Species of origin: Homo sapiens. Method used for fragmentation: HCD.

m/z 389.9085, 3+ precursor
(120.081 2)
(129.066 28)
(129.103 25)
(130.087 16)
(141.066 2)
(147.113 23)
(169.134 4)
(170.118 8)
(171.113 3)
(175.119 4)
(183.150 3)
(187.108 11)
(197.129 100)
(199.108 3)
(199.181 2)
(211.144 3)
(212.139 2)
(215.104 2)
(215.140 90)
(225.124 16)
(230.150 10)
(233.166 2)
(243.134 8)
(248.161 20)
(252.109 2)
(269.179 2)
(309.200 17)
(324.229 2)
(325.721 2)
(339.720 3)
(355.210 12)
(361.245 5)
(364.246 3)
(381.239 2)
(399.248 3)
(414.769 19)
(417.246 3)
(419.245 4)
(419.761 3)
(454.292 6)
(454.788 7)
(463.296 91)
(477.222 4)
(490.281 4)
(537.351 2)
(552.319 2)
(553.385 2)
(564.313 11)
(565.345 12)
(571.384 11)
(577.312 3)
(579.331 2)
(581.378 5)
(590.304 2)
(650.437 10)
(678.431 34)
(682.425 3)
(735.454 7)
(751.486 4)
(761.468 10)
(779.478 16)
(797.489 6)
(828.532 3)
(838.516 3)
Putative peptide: EIPTRPLLTK 99%
PTMs: none
Precursor mass error: +1.2 ppm
Intensity explained: 60%
Bonds covered: 7 of 9
Taxon: Homo sapiens
Measured neutral mass: 1166.704 Da
Order taken from the database: E1-I2, P6-L7
Assigned peaks:
  463.296 y8^2+
  215.140 a2
  678.431 int PTRPLL
  129.103 y1-18
  147.113 y1
  248.161 y2
  414.769 y7^2+
  309.200 y8^3+
  130.087 y1-17
  225.124 b2-18
  565.345 int PTRPL
  355.210 int PTR
  571.384 y5
  230.150 y2-18
  243.134 b2
  454.292 y8-18^2+
  361.245 y3
  211.144 int IP
  171.113 int PT-28
  828.532 y7
  199.108 int PT
  364.246 y6^2+
  183.150 int IP-28
  324.229 int PLL
  579.331 b5-18